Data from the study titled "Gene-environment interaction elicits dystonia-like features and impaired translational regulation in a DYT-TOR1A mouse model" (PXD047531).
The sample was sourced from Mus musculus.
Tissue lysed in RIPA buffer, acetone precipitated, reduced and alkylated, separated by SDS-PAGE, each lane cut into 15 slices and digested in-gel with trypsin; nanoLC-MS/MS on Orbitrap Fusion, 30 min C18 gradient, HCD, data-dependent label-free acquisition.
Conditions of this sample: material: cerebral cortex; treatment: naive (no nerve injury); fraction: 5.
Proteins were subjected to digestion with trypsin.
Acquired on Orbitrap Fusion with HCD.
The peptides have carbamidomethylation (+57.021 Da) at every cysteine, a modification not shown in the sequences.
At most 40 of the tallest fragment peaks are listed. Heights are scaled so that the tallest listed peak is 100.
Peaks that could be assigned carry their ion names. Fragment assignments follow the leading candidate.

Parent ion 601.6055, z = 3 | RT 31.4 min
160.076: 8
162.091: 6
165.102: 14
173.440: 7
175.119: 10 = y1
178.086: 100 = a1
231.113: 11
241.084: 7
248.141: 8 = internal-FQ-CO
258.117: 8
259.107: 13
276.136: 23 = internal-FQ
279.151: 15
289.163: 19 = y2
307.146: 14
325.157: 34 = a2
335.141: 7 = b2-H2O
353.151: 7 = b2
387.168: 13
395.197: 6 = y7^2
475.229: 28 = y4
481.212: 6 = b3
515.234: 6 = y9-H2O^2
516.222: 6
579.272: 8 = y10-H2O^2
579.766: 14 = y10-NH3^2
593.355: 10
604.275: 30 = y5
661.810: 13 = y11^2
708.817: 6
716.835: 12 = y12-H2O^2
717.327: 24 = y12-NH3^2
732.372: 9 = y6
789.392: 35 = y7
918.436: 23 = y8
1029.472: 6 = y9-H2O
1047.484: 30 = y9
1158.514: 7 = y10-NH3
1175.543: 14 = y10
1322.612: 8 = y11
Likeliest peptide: [Acetyl]-YFQFQEEGKEGENR
Estimated confidence: probable, 85%
Modified residues: acetylation on the N-terminus | Error: +2.2 ppm | Intensity explained: 78% | Cleavages seen: 11 of 13 | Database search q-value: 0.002 | Protein: Actin-related protein 2/3 complex subunit 2 (Arpc2, Q9CVB6) | Organism: Mus musculus | Observed mass: 1801.795 Da